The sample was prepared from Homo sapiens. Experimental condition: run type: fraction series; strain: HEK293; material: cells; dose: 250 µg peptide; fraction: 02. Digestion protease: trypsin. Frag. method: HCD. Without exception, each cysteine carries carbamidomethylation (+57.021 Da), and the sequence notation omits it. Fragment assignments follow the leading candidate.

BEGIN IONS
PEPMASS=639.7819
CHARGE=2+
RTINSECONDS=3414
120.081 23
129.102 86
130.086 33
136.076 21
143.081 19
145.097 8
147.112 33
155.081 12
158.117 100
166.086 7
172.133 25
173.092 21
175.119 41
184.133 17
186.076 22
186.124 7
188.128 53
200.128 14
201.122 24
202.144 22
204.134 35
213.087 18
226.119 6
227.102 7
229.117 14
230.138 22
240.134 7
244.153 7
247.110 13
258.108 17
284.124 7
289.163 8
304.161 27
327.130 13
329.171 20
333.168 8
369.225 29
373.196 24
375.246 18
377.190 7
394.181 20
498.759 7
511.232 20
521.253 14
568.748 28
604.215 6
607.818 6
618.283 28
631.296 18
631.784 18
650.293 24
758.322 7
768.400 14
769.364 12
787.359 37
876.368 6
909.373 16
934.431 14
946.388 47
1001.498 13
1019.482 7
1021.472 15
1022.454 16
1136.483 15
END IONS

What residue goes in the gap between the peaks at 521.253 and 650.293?
Delta = 129.040; match: glutamate (E) (residue mass 129.043).

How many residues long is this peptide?
11 residues in total.

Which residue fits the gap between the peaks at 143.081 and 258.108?
Taking the difference yields 115.027, in agreement with aspartate (D), residue mass 115.027.

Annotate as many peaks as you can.
129.10 = y1-H2O; 946.39 = b8; 787.36 = y7; 204.13 = y2; 130.09 = y1-NH3; 147.11 = y1; 568.75 = y10^2+; 650.29 = y6; 120.08 = imm. F; 511.23 = y9^2+; 394.18 = y7^2+; 143.08 = b1; 258.11 = b2; 1136.48 = y10; 1021.47 = y9; 521.25 = y5; 934.43 = y8; 327.13 = b3-H2O; 758.32 = b6; 186.12 = y2-H2O

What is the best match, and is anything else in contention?
[Carbamyl]-VDSFHESTEGK (99%)

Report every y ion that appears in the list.
y1, y2, y5, y6, y7, y8, y9 and y10.

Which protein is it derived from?
U4/U6 small nuclear ribonucleoprotein Prp31 (PRPF31, Q8WWY3), residues 305 to 315.

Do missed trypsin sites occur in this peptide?
Count: 0.

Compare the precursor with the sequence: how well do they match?
Calculated m/z 639.7835 implies an error of -2.5 ppm.